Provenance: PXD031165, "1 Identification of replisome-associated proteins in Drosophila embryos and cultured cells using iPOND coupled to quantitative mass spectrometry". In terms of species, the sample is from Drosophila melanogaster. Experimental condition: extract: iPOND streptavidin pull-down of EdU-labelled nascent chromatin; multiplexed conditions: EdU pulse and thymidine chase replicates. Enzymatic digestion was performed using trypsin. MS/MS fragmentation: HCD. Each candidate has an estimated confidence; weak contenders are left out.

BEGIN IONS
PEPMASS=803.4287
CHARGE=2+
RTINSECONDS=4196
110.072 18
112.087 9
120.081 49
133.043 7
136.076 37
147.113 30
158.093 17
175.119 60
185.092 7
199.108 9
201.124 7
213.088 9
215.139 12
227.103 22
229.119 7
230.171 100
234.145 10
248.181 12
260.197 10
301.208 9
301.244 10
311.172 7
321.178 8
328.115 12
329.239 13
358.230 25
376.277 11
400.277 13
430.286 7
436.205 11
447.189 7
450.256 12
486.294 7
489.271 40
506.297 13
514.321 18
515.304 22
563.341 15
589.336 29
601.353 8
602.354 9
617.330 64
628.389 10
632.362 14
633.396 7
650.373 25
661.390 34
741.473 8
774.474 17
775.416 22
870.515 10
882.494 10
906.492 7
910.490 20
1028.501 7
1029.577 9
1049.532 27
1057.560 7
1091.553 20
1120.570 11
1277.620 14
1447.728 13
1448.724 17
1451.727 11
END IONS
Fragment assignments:
175.119  y1 +R
1091.553  y10
1277.620  y12 +AD
329.239  b1 +[+229.1629]-V
400.277  b2 +A
515.304  b3 +D
628.389  b4 +L
741.473  b5 +L
870.515  b6 +E
158.093  y1-NH3
301.244  a1
112.087  immonium R-NH3
133.043  immonium C(cam)
230.171  whole tag
Leading candidate: [+229.1629]-VADLLEC[+57.0215]SGASVR, 99%
Modifications: a TMT 6/10/11-plex tag on the N-terminus and carbamidomethylation on C7 | Formula: C64[13C]4H117N18[15N]O23S | Precursor mass error: +2.1 ppm | Matched intensity: 28% | Bond coverage: 7 of 12 | Protein match: Glutamyl-tRNA(Gln) amidotransferase subunit A, mitochondrial (GatA, Q9VE09) | Measured neutral mass: 1604.843 Da | Order not shown by the fragments: C7-V12